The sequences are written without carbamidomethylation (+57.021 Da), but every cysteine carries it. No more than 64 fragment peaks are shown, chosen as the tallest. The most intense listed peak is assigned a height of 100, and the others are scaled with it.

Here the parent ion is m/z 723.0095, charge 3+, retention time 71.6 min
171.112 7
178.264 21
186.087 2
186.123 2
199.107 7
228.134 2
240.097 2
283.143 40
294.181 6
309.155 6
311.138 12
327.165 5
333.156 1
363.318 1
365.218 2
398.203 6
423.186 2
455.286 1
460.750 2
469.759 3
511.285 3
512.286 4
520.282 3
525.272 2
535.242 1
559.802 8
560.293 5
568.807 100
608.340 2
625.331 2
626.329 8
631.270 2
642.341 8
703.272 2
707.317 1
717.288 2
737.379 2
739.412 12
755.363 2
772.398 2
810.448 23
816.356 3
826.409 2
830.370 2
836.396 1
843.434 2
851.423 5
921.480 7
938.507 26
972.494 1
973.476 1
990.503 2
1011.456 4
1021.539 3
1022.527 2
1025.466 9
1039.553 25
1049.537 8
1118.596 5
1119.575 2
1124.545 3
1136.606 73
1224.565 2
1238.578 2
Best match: GQCDLELIQVCNENSLFK
Estimated probability: 90%
Mods: only the fixed ones
Calculated monoisotopic mass: 2166.0085 Da
Mass error: -0.9 ppm
Explained intensity: 5%
Bond coverage: 9 of 17
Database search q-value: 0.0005
Protein match: Clathrin heavy chain (CLTCL1, A0A096NUG1)
Precursor neutral mass: 2166.007 Da
Ions assigned: 186.087 b2 | 294.181 y2 | 608.340 y5 | 703.272 b6 | 737.379 y6 | 816.356 b7 | 851.423 y7 | 1011.456 y8 | 1238.578 y10

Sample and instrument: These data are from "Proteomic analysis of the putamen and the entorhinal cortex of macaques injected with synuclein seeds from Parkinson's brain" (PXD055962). Experimental condition: organism: Papio (baboon). Proteins were cut into peptides with trypsin. Spectra from Orbitrap Fusion Lumos, fragmentation method HCD.